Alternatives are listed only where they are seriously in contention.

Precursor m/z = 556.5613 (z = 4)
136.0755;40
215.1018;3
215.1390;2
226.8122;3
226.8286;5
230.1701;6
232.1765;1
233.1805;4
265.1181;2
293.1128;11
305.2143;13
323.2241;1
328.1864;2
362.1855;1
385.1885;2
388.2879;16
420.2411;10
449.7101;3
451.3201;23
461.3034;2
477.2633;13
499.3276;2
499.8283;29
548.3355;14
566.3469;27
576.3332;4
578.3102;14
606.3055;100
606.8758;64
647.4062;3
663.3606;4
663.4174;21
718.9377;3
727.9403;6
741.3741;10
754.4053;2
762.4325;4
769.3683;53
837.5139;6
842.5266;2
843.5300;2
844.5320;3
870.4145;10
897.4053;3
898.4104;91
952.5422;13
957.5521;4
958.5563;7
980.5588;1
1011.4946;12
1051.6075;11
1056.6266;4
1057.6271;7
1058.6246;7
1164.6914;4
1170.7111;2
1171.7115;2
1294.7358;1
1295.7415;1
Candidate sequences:
- (+304.21)-DGEYEIVDK(+304.21)DK(+304.21) (confidence 0.99)
Modified residues: a TMTpro tag on the N-terminus, a TMTpro tag on K9 and a TMTpro tag on K11
Chemical formula: C80[13C]21H162N16[15N]6O32
Error: -4.1 ppm
Intensity explained: 81%
Bond coverage: 9 of 10
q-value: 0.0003
Organism: Bdellovibrio bacteriovorus
Interpreted peaks:
136.0755;40 "immonium Y"
215.1018;3 "internal-VD"
215.1390;2 "n/a"
226.8122;3 "n/a"
226.8286;5 "n/a"
230.1701;6 "n/a"
232.1765;1 "n/a"
233.1805;4 "n/a"
265.1181;2 "internal-EY-CO"
293.1128;11 "internal-EY"
305.2143;13 "whole tag"
323.2241;1 "n/a"
328.1864;2 "internal-IVD"
362.1855;1 "n/a"
385.1885;2 "n/a"
388.2879;16 "n/a"
420.2411;10 "b1"
449.7101;3 "n/a"
451.3201;23 "y1"
461.3034;2 "n/a"
477.2633;13 "b2"
499.3276;2 "n/a"
499.8283;29 "y3++"
548.3355;14 "y2-H2O"
566.3469;27 "y2"
576.3332;4 "n/a"
578.3102;14 "a3"
606.3055;100 "b3"
606.8758;64 "y5++"
647.4062;3 "internal-VDK(+304.21)"
663.3606;4 "internal-DK(+304.21)D"
663.4174;21 "y6++"
718.9377;3 "y7-H2O++"
727.9403;6 "y7++"
741.3741;10 "a4"
754.4053;2 "n/a"
762.4325;4 "internal-VDK(+304.21)D"
769.3683;53 "b4"
837.5139;6 "n/a"
842.5266;2 "n/a"
843.5300;2 "n/a"
844.5320;3 "n/a"
870.4145;10 "a5"
897.4053;3 "n/a"
898.4104;91 "b5"
952.5422;13 "n/a"
957.5521;4 "n/a"
958.5563;7 "n/a"
980.5588;1 "n/a"
1011.4946;12 "b6"
1051.6075;11 "n/a"
1056.6266;4 "n/a"
1057.6271;7 "n/a"
1058.6246;7 "n/a"
1164.6914;4 "n/a"
1170.7111;2 "n/a"
1171.7115;2 "n/a"
1294.7358;1 "n/a"
1295.7415;1 "n/a"

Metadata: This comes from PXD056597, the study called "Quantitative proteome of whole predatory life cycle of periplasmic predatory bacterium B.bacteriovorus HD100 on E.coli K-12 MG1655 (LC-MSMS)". This sample is of Bdellovibrio bacteriovorus HD100 origin. Recorded for this sample: strain: HD100 and K-12 MG1655; material: cell pellet; genotype: wild type; medium: Ca/HEPES buffer. The enzyme used for digestion was trypsin. The instrument in this experiment was Orbitrap Fusion Lumos.